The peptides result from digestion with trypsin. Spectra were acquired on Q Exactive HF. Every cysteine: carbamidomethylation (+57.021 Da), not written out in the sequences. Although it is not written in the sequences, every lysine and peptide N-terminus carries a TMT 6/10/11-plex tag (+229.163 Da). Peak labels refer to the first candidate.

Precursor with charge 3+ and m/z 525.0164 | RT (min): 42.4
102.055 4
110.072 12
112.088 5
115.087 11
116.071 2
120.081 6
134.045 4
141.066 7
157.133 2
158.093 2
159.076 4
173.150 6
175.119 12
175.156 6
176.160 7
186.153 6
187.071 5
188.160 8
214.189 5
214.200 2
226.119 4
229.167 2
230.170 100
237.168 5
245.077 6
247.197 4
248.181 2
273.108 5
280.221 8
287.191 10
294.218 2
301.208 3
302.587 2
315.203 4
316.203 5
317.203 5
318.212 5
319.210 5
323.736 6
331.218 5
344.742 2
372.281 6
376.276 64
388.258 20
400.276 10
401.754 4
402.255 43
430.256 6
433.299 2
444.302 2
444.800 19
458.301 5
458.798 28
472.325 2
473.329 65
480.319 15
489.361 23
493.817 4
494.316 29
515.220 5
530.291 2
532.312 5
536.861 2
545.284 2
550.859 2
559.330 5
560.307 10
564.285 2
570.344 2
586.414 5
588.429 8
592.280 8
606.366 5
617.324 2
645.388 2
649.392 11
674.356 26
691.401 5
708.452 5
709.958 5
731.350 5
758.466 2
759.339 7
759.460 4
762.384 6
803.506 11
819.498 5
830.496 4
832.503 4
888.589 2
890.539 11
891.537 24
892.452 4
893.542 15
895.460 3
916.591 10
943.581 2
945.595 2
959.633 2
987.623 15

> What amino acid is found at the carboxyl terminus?
K (lysine).

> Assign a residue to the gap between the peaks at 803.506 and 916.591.
The peaks are 113.085 apart, matching leucine or isoleucine (L/I) with residue mass 113.084.

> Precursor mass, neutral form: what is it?
By the relation M = (m/z − 1.00728) × 3, M is 1572.027 Da.

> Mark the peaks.
y1 +K at 376.28 | y2 +P at 473.33 | y2^2 at 237.17 | y3 +I at 586.41 | b1^2 +K at 294.22 | b3 +SE at 803.51 | b3^2 at 402.26 | b4 +L at 916.59 | b4^2 at 458.80 | b5 +A at 987.62 | b5^2 at 494.32 | b6^2 +I at 550.86 | a4 at 888.59 | a5 at 959.63 | Imm-E at 102.06 | tag ion at 230.17

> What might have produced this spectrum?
{"KSELAIPK": "firm, 99%"}

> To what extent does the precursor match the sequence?
The m/z calculates to 525.0146, so the error is +3.5 ppm.

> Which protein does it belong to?
Junctophilin-1 (Jph1, Q9ET80), residues 610 to 617.